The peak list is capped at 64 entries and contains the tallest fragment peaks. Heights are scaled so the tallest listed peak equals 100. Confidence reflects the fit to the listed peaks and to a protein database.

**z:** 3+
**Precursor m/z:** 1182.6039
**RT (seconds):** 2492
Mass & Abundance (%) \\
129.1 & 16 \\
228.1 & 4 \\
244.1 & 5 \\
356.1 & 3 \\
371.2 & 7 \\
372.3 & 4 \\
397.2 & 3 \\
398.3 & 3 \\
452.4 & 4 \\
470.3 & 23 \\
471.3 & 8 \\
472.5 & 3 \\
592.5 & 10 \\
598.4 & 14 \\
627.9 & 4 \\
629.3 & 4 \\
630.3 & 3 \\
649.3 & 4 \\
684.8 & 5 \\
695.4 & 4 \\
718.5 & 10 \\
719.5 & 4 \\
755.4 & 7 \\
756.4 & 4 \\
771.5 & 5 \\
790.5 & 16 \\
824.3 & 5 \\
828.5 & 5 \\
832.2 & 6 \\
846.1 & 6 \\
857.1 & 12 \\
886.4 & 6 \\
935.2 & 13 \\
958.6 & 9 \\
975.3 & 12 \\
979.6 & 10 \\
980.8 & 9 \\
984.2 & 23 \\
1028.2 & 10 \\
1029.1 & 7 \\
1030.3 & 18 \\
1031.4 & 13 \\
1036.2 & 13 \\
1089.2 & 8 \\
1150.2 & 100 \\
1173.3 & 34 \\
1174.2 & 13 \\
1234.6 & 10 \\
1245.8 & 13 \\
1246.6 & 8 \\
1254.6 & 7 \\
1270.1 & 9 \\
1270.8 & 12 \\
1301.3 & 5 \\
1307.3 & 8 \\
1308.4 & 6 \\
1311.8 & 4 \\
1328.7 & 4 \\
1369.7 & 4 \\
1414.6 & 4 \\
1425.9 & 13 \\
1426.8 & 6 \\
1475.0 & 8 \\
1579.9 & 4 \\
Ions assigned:
mz,ion
244.1,y2 +PK
828.5,y8
592.5,y11(2+) +PEE
1579.9,y15
790.5,y15(2+)
1245.8,y24(2+)
1475.0,y28(2+)
371.2,b3 +IEK
470.3,b4 +V
598.4,b5 +K
695.4,b6 +P
984.2,b18(2+)
129.1,y1-H2O
1328.7,y26-H3PO4(2+)
452.4,b4-H2O
958.6,b9-H3PO4
935.2,b18-H3PO4(2+)
975.3,b18-H2O(2+)
1173.3,b22-H2O(2+)
1425.9,y28-H3PO4(2+) or y27(2+)
1150.2,parent-H3PO4(3+)
471.3,b4 isotope
Candidate sequences:
- IEKVKPPPS[Phospho]PTTEGPSLQPDLAPEEAAGTQRPK | strong
Modifications: phosphorylation on S9
Theoretical neutral mass: 3544.7814 Da
Error: +2.4 ppm
Matched intensity: 54%
Bond coverage: 9 of 32
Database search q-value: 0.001
Measured neutral mass: 3544.790 Da
Order not fixed by the main ion series: I1-K3, P7-S9, P10-Q18, P19-A22, P23-E25, A26-R31, P32-K33

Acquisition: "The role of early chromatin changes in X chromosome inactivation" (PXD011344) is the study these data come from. Species sampled: Mus musculus. Sample details: strain: TX1072 female embryonic stem cell line or derived clone; material: embryonic stem cell nuclear extract; extract: anti-FLAG immunoprecipitation, on-bead digest. Enzyme: trypsin. Recorded with HCD fragmentation (instrument: Orbitrap Fusion). Fragment m/z values are accurate only to about 0.5.